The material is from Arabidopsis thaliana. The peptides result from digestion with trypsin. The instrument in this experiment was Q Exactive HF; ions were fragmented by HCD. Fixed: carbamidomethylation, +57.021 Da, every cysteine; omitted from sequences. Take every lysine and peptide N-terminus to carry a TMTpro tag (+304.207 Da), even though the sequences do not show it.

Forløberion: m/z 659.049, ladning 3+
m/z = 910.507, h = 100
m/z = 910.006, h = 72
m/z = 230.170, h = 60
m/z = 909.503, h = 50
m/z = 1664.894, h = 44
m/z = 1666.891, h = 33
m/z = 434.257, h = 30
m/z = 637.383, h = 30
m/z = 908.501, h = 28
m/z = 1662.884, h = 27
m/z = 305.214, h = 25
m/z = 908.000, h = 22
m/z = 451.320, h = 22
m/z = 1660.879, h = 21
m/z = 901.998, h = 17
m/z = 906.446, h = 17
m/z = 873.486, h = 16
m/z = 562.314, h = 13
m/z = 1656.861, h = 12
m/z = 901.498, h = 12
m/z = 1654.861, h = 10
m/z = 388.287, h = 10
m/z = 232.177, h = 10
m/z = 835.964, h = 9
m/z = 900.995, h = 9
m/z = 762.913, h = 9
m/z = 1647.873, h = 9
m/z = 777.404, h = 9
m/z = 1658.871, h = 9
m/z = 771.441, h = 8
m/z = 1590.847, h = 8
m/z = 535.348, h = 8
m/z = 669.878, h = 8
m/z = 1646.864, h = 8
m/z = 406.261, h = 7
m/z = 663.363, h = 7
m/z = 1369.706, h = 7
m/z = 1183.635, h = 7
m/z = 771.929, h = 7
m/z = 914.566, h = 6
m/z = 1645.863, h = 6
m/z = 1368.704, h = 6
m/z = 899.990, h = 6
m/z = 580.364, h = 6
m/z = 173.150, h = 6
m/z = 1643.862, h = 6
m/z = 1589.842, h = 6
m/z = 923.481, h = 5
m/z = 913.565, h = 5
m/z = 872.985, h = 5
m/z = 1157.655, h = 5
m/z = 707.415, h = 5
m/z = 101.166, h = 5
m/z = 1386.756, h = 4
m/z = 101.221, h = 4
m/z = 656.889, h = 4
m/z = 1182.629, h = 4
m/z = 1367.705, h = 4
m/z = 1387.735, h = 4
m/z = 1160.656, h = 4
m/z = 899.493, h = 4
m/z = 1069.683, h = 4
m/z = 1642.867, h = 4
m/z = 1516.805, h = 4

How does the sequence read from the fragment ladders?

For the precursor at m/z 659.049 in charge state 3+, the neutral mass is 1974.125 Da.

Starting from water plus a proton (19.018), the y series reads from the C-terminus:
y1 451.320: +432.302 = K(+304.21)
y2 580.364: +129.044 = E
y3 637.383: +57.019 = G
y4 1069.683: +432.300 = K(+304.21)
From the end of the y ladder to the whole peptide (MH+): 905.45 = a stretch of undetermined residues

The b series is read from the N-terminus and starts from a proton (1.007):
b1 434.257: +433.250 = E with the terminal +304.21
b2 562.314: +128.057 = Q
b3 663.363: +101.049 = T
b4 777.404: +114.041 = N
b5 906.446: +129.042 = E

This spectrum was matched to EQTNEKGEK, which has a computed mass of 1974.120 Da.

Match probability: 0.99
Fragment ions:
305.214 → cleaved tag
406.261 → a(1)
434.257 → b(1)
451.320 → y(1)
535.348 → y(4)++
562.314 → b(2)
580.364 → y(2)
637.383 → y(3)
656.889 → y(6)++
663.363 → b(3)
669.878 → b(6)++
707.415 → y(7)++
762.913 → b(8)++
771.441 → y(8)++
777.404 → b(4)
906.446 → b(5)
1069.683 → y(4)